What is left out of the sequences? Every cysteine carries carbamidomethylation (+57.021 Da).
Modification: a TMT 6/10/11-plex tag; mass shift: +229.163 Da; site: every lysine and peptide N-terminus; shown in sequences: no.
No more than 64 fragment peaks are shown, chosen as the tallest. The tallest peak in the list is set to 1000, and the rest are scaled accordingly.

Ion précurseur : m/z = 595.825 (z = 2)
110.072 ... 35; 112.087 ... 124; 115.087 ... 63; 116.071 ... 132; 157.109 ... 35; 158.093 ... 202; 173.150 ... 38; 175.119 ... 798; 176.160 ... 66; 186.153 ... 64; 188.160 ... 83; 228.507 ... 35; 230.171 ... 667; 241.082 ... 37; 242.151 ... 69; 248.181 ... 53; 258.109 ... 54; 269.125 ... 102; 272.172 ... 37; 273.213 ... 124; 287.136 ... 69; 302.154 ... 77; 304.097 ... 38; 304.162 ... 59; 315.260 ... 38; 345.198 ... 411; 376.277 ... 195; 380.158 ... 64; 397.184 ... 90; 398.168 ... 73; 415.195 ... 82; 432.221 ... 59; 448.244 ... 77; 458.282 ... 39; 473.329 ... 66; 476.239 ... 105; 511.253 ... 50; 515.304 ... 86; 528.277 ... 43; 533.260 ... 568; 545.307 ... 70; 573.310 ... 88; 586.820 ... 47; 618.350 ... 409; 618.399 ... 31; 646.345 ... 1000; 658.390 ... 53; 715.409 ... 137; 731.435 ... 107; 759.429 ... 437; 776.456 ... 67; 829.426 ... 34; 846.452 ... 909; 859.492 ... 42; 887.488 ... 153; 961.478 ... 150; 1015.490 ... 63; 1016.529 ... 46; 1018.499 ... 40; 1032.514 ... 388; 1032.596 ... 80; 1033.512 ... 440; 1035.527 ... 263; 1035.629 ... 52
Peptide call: DMGLLQER (99%)
Modifications: only the fixed ones
Monoisotopic mass: 1189.6328 Da
Explained intensity: 68%
Bonds covered: 7 of 7
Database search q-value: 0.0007
Protein's organism: Saccharomyces cerevisiae
Precursor neutral mass: 1189.635 Da
Cleavage: one end was not made by the enzyme
Residues whose order the peaks leave open: none
Annotated peaks: 112.087 [imm R-NH3], 157.109 [y1-H2O], 158.093 [y1-NH3], 175.119 [y1], 230.171 [cleaved tag], 242.151 [internal LQ], 258.109 [internal QE], 287.136 [y2-NH3], 302.154 [internal MGL], 304.162 [y2], 345.198 [b1], 415.195 [y3-NH3], 432.221 [y3], 448.244 [a2], 476.239 [b2], 528.277 [y4-NH3], 533.260 [b3], 545.307 [y4], 586.820 [precursor-H2O²⁺], 618.350 [a4], 646.345 [b4], 658.390 [y5], 715.409 [y6], 731.435 [a5], 759.429 [b5], 829.426 [y7-NH3], 846.452 [y7], 859.492 [a6], 887.488 [b6], 1016.529 [b7]

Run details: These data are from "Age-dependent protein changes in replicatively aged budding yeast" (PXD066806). In terms of species, the sample is from Saccharomyces cerevisiae. Conditions of this sample: strain: BY4743 (diploid); material: isolated nuclei. Cleaved with trypsin. Recorded on Q Exactive.